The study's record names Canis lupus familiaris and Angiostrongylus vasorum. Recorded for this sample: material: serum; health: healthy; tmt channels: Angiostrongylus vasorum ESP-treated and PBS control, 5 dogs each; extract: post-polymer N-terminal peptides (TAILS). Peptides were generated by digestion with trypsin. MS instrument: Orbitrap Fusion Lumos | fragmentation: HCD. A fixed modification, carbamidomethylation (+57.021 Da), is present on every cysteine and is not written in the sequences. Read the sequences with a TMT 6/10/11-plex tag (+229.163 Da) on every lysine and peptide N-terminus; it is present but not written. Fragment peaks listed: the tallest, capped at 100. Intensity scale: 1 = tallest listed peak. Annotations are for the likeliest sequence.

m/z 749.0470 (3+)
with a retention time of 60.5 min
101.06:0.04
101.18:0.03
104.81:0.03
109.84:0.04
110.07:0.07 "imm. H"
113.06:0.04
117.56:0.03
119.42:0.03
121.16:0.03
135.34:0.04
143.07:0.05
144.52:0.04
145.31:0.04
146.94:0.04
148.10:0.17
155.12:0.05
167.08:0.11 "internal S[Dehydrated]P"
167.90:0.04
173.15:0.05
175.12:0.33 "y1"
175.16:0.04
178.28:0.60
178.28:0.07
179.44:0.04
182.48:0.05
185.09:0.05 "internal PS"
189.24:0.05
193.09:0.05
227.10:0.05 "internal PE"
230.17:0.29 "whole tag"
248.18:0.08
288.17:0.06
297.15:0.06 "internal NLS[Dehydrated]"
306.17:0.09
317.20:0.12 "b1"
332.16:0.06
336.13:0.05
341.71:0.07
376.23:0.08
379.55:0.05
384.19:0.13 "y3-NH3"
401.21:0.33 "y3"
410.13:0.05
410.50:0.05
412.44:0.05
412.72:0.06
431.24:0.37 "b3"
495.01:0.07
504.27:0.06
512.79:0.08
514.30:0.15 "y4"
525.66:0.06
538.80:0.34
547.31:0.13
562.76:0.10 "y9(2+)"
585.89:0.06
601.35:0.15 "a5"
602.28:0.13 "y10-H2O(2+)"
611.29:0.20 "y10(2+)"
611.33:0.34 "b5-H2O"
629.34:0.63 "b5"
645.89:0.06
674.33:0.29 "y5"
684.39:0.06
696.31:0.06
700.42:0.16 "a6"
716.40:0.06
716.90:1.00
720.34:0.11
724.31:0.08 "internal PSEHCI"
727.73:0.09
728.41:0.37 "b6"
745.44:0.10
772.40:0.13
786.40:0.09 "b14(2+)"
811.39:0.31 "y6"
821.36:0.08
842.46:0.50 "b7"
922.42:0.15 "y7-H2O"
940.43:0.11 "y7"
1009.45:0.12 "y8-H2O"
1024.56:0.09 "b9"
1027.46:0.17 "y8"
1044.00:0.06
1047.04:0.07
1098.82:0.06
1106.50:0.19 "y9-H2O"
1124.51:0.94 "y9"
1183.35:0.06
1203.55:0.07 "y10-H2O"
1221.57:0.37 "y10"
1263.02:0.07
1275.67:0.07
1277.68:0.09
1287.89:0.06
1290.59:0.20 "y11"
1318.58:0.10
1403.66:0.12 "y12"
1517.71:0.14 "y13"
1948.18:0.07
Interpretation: SGGPTVNLS[Dehydrated]PPSEHCIPER (probable, 90%)
PTMs: dehydration on S9; Chemical formula: C93[13C]4H154N27[15N]O31S; Bonds covered: 15 of 18; Protein match: Prothrombin (F2, A0A8C0SEK6); Location: 199-217; Neutral mass: 2244.119 Da